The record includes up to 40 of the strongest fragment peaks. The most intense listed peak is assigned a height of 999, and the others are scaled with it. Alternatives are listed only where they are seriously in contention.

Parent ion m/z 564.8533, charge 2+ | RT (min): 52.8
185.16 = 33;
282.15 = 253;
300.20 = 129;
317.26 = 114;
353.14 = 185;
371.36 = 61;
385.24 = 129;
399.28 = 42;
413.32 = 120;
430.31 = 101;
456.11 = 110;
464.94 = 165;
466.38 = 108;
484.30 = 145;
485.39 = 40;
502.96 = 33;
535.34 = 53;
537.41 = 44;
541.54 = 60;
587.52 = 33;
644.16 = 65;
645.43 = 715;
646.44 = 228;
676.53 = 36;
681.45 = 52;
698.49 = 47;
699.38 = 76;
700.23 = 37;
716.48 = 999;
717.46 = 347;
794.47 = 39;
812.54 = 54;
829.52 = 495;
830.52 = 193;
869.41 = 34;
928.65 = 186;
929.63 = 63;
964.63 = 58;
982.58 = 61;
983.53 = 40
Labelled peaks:
mz,ion
317.26,y3
430.31,y4
645.43,y6
716.48,y7
829.52,y8
928.65,y9
464.94,y9++
300.20,b3
413.32,b4
484.30,b5
869.41,b9
982.58,b10
698.49,y7-H2O
282.15,b3-H2O
466.38,b5-H2O
681.45,b7-H2O
794.47,b8-H2O
964.63,b10-H2O
385.24,a4
485.39,b5 13C
646.44,y6 13C
717.46,y7 13C
830.52,y8 13C
929.63,y9 13C
983.53,b10 13C
Top hit: LSVLASQLGIK
How sure: high, 99%
Mods: none
Theoretical neutral mass: 1127.6914 Da
Mass error: +0.6 ppm
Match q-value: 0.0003
Stretches of unproven order: L1-S2, S6-Q7

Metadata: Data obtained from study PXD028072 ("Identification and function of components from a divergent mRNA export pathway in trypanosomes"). Organism of origin: Trypanosoma cruzi Dm28c. Experimental condition: strain: Dm28c; treatment: pull-down bait TcSub2. Protein digestion was performed with trypsin. The data come from LTQ Orbitrap XL ETD. Expect fragment mass errors of up to 0.5 m/z.